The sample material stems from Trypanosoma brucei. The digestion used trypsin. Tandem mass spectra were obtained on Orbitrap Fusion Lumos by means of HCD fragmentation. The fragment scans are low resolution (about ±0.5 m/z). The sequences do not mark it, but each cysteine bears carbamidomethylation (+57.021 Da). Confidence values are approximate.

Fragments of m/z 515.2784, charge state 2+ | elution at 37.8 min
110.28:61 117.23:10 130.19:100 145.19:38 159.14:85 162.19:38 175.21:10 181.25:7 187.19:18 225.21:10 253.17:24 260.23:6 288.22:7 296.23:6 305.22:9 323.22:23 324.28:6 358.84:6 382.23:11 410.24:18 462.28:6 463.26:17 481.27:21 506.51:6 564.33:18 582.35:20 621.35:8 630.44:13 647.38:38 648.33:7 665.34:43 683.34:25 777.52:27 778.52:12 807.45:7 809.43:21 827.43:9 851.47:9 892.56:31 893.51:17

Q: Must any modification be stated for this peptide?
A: No, nothing to report.

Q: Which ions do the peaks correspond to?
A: [(175.21, "y1"), (630.44, "y5"), (777.52, "y6"), (892.56, "y7"), (253.17, "b2"), (382.23, "b3-H2O"), (225.21, "a2"), (506.51, "parent-H2O++"), (778.52, "y6 isotope"), (893.51, "y7 isotope")]

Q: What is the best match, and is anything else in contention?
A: HDFTILQR (fairly confident, 95%)

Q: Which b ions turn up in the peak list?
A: b2.